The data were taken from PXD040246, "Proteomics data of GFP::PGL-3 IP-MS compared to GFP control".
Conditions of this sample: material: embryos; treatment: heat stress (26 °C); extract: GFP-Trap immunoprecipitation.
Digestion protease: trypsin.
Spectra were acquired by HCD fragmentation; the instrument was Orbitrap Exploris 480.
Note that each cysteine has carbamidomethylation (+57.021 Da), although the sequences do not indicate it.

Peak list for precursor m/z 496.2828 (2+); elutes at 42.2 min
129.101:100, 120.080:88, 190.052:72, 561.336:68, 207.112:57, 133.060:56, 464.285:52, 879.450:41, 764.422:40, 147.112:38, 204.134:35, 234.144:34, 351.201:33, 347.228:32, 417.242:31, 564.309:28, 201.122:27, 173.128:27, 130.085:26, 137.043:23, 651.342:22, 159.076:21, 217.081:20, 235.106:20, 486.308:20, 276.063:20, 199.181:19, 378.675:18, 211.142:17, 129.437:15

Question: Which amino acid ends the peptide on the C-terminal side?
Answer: Lysine, written K.

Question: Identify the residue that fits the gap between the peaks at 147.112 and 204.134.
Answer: Observed 57.022, residue mass 57.021, matched to glycine (G).

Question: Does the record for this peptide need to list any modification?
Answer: Yes, the peptide is modified: acetylation on the N-terminus and oxidation on M1.

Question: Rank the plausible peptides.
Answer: [Acetyl]-M[Oxidation]LKPLFGK
Confidence: 90%

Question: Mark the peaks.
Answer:
- 147.11: y1
- 204.13: y2
- 351.20: y3
- 464.29: y4
- 561.34: y5
- 190.05: b1
- 129.10: y1-18
- 130.09: y1-17
- 486.31: internal KPLF
- 120.08: imm(F)

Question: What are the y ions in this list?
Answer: y1, y2, y3, y4 and y5.